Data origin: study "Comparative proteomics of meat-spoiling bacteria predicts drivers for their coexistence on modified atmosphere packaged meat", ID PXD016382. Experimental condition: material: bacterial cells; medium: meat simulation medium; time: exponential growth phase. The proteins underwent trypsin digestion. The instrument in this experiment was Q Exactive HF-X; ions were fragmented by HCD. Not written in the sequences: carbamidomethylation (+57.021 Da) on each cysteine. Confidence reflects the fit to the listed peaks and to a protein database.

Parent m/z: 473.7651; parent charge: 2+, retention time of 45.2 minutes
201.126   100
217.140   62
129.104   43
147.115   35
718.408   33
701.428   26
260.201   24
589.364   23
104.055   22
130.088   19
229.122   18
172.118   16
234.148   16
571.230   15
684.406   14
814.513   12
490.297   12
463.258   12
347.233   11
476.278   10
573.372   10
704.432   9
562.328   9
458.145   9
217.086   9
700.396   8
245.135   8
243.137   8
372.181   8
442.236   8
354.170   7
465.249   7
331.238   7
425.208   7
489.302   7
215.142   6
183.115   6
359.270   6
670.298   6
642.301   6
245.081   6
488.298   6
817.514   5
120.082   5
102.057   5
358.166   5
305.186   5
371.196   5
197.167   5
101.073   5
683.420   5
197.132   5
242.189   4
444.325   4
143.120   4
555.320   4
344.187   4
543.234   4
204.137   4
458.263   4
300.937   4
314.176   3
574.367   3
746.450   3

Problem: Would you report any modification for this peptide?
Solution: Nope.

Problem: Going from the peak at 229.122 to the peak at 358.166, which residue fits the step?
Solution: The separation is 129.044, consistent with glutamate (E) at residue mass 129.043.

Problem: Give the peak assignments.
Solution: y1 +K at 147.115; y2 +S at 234.148; y3 +I at 347.233; y4 +E at 476.278; y5 +I at 589.364; y6 +E at 718.408; b2 +DL at 229.122; b3 +E at 358.166; y1-H2O at 129.104; y1-NH3 at 130.088; y4-H2O at 458.263; y6-H2O at 700.396; a2 at 201.126; p-NH3++ at 465.249; int. EIE-H2O at 354.170; int. EIE at 372.181; imm E at 102.057

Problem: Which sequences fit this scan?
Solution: DLEIEISK [near certain]